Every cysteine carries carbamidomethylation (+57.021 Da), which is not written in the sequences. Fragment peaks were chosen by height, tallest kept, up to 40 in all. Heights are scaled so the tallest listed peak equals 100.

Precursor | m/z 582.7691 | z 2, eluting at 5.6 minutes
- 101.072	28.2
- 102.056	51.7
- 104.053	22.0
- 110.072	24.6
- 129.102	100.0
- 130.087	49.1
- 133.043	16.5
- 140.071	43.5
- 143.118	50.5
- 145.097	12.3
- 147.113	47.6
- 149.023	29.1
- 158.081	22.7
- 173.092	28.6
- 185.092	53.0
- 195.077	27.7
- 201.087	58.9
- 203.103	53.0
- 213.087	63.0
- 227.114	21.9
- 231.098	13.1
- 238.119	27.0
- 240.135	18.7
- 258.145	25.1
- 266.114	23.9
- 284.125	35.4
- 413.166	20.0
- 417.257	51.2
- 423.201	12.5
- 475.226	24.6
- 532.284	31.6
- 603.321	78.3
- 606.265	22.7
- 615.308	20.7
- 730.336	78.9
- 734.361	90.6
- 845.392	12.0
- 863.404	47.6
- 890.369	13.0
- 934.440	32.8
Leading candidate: ETAEMADRNK
Est. probability: 0.99
Alternatives: none
Modifications: none
Chemical formula: C45H77N15O19S
Calculated monoisotopic mass: 1163.5241 Da
Matched intensity: 61%
Backbone bonds with an ion: 7 of 9
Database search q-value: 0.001
Organism: Mus musculus
Precursor neutral mass: 1163.524 Da
Assignments:
129.102  y_1-H2O
734.361  y_6
603.321  y_5
213.087  b_2-H2O
201.087  internal-AE
203.103  a_2
102.056  a_1
417.257  y_3
130.087  y_1-NH3
863.404  y_7
147.113  y_1
284.125  b_3-H2O
934.440  y_8
532.284  y_4
173.092  internal-TA
104.053  imm(M)
413.166  b_4-H2O
231.098  b_2
423.201  y_7-H2O^2
145.097  internal-TA-CO
845.392  y_7-H2O

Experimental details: Taxon: Mus musculus. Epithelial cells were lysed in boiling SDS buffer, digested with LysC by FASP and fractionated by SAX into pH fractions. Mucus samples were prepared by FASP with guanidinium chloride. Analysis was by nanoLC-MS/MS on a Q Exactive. Sample details: treatment: germ-free. Fragmented using HCD.